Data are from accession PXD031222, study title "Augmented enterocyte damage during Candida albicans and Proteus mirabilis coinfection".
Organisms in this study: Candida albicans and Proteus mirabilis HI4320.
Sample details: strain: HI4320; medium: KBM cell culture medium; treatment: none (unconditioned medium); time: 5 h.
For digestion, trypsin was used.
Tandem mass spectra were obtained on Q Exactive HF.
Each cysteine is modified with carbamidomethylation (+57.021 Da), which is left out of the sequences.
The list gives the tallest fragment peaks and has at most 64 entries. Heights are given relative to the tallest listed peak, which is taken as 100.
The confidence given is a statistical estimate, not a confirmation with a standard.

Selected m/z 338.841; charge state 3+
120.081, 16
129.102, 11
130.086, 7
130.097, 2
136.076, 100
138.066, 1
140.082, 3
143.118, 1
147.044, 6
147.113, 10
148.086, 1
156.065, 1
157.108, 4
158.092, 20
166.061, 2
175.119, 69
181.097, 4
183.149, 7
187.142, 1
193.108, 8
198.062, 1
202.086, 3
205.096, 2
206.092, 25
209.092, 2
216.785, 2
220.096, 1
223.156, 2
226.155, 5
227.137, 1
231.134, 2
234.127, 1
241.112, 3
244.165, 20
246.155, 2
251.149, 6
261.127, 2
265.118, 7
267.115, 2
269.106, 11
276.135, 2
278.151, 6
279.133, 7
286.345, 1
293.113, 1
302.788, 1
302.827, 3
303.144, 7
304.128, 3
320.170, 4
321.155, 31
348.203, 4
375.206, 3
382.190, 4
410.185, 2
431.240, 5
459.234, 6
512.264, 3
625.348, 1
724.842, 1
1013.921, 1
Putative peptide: YEPIHMPK - almost certain
Formula: C47H71N11O12S; Calculated mass: 1013.5004 Da; Share of listed intensity explained: 38%; Bond coverage: 6 of 7; Observed mass: 1013.501 Da
Annotated peaks:
imm Y	136.076
y2	244.165
y1-H2O	129.102
y1	147.113
a2	265.118
y1-NH3	130.086
y2-H2O	226.155
int(IHM)	382.190
int(PIH)	348.203
y3	375.206
y4	512.264
y2-NH3	227.137
y5	625.348
b2	293.113